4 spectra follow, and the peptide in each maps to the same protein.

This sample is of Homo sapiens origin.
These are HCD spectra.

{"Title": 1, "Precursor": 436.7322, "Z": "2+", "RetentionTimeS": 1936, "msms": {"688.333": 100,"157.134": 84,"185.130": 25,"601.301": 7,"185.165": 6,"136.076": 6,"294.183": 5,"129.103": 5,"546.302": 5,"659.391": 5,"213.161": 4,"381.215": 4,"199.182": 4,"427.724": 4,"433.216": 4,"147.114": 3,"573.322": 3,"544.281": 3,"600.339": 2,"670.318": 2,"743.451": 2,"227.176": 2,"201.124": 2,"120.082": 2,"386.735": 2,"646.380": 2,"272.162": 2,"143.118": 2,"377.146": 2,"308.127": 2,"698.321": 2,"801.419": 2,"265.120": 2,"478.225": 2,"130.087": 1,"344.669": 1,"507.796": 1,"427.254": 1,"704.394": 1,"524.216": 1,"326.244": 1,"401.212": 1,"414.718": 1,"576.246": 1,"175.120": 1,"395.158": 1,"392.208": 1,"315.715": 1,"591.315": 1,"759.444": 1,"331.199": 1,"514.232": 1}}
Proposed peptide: AISGYSFK [99%]
Marked peaks: F immonium = 120.082; y(1)-H2O = 129.103; y(1)-NH3 = 130.087; Y immonium = 136.076; y(1) = 147.114; a(2) = 157.134; b(2) = 185.130; int. IS = 201.124; b(3) = 272.162; y(2) = 294.183; int. SGY = 308.127; y(6)++ = 344.669; y(3) = 381.215; y(7)-H2O++ = 392.208; int. SGYS = 395.158; y(7)++ = 401.212; p-H2O++ = 427.724; y(4) = 544.281; y(5) = 601.301; y(6)-H2O = 670.318; y(6) = 688.333; y(7) = 801.419

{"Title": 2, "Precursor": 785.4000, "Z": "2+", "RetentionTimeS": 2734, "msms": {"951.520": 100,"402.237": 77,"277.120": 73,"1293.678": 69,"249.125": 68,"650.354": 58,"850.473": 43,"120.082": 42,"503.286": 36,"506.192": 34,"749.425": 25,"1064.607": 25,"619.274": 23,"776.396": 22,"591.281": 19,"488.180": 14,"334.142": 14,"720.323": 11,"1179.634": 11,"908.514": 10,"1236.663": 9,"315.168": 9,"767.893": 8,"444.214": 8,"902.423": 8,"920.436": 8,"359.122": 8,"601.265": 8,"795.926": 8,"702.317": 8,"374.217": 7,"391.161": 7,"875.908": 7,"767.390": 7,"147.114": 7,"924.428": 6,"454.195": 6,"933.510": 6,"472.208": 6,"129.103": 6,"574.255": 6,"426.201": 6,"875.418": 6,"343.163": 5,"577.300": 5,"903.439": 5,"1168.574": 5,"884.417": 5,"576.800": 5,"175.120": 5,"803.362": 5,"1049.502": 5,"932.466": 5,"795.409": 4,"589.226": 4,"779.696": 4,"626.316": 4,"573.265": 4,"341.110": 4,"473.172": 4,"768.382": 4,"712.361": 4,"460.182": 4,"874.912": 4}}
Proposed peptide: FEGGDITTVFTPSAK [99%]
Marked peaks: F immonium = 120.082; y(1)-H2O = 129.103; y(1) = 147.114; a(2) = 249.125; b(2) = 277.120; b(3) = 334.142; int. GGDI = 343.163; int. EGGD = 359.122; b(4) = 391.161; y(4) = 402.237; b(5)-H2O = 488.180; y(5) = 503.286; b(5) = 506.192; a(6) = 591.281; b(6)-H2O = 601.265; b(6) = 619.274; y(6) = 650.354; b(7)-H2O = 702.317; b(7) = 720.323; y(7) = 749.425; p-H2O++ = 776.396; b(8)-H2O = 803.362; y(8) = 850.473; b(9) = 920.436; y(9)-H2O = 933.510; y(9) = 951.520; b(10)-H2O = 1049.502; y(10) = 1064.607; y(11) = 1179.634; y(12) = 1236.663; y(13) = 1293.678

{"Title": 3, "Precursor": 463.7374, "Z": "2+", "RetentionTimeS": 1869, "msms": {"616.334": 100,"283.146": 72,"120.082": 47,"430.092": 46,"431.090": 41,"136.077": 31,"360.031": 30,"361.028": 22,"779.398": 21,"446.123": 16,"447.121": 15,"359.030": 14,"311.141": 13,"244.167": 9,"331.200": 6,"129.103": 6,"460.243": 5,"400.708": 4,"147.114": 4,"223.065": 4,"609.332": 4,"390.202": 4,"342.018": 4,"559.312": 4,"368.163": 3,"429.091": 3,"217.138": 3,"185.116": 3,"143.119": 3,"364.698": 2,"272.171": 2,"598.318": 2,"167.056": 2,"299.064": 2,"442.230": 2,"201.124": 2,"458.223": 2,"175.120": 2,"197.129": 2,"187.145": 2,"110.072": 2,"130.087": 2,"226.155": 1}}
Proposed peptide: FYGVESPK [99%]
Marked peaks: F immonium = 120.082; y(1)-H2O = 129.103; y(1)-NH3 = 130.087; Y immonium = 136.077; y(1) = 147.114; y(2)-H2O = 226.155; y(2) = 244.167; a(2) = 283.146; b(2) = 311.141; y(3) = 331.200; b(3) = 368.163; y(7)++ = 390.202; y(4)-H2O = 442.230; y(4) = 460.243; y(5) = 559.312; y(6)-H2O = 598.318; y(6) = 616.334; y(7) = 779.398

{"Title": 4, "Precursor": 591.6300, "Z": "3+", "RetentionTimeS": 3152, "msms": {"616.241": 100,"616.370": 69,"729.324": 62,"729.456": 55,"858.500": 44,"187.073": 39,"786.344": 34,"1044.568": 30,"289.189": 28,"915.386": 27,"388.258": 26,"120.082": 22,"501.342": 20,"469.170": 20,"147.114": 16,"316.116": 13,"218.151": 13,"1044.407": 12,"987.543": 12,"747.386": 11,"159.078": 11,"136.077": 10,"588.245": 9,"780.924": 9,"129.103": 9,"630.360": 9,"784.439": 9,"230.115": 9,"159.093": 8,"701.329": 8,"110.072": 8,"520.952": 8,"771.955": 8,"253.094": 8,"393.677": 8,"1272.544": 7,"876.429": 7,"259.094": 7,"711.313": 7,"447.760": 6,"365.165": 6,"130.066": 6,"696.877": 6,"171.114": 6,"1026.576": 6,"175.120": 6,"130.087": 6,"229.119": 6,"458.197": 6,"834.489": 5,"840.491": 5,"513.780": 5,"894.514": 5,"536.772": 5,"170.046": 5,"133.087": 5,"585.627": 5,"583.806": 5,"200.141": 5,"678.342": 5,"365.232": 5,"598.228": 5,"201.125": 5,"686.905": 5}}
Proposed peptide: HDTDFLGEELDIVAAK [99%]
Marked peaks: H immonium = 110.072; F immonium = 120.082; y(1)-H2O = 129.103; y(1)-NH3 = 130.087; y(1) = 147.114; int. GE-CO = 159.078; int. LG = 171.114; int. GE = 187.073; y(2)-H2O = 200.141; y(2)-NH3 = 201.125; y(2) = 218.151; int. LD = 229.119; b(2) = 253.094; int. EE = 259.094; y(3) = 289.189; int. GEE = 316.116; b(6)++ = 365.165; y(7)++ = 365.232; y(4) = 388.258; b(7)++ = 393.677; b(8)++ = 458.197; b(4) = 469.170; y(5) = 501.342; y(10)-H2O++ = 513.780; p-H2O+++ = 585.627; a(5) = 588.245; b(5)-H2O = 598.228; b(5) = 616.241; y(6) = 616.370; a(6) = 701.329; b(6)-H2O = 711.313; b(6) = 729.324; y(7) = 729.456; b(7) = 786.344; y(8)-H2O = 840.491; y(8) = 858.500; b(8) = 915.386; y(9) = 987.543; y(10) = 1044.568; b(11) = 1272.544

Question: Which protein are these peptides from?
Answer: Coagulation factor XI (F11, P03951).

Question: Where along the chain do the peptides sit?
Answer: FEGGDITTVFTPSAK (30-44), AISGYSFK (94-101), HDTDFLGEELDIVAAK (297-312), FYGVESPK (433-440).

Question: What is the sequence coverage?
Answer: 47 of 625 residues (8%).